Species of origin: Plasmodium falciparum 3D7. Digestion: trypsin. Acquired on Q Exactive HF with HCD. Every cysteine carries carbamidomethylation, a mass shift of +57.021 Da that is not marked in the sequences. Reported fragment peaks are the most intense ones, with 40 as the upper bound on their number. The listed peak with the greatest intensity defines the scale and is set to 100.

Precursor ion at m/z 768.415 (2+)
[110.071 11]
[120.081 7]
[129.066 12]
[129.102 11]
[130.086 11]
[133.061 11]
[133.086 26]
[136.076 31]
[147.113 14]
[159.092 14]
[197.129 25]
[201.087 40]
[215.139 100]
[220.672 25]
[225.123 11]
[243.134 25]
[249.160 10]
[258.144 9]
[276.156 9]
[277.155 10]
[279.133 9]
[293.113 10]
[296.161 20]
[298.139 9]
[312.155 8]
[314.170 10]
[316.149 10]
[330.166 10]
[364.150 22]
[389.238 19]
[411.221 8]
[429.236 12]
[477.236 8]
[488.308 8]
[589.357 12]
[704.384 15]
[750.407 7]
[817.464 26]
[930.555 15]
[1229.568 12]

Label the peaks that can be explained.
{"129.102": "y1-H2O", "130.086": "y1-NH3", "136.076": "immonium Y", "147.113": "y1", "201.087": "internal-AE", "215.139": "a2", "225.123": "b2-H2O", "243.134": "b2", "249.160": "internal-YI-CO", "258.144": "y2-H2O", "276.156": "y2", "277.155": "internal-YI", "293.113": "internal-EY", "296.161": "b3-H2O", "298.139": "internal-DTV-H2O", "312.155": "internal-IDT-H2O", "314.170": "b3", "316.149": "internal-DTV", "330.166": "internal-IDT", "364.150": "internal-AEY", "389.238": "y3", "429.236": "internal-IDTV", "477.236": "internal-IAEY", "488.308": "y4", "589.357": "y5", "704.384": "y6", "817.464": "y7", "930.555": "y8"}

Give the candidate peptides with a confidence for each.
- EIAEYIIDTVLEK, probability 99%

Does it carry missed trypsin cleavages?
The peptide contains none.

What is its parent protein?
26S proteasome regulatory subunit RPN1, putative (PF3D7_0205900, O96153), residues 542 to 554.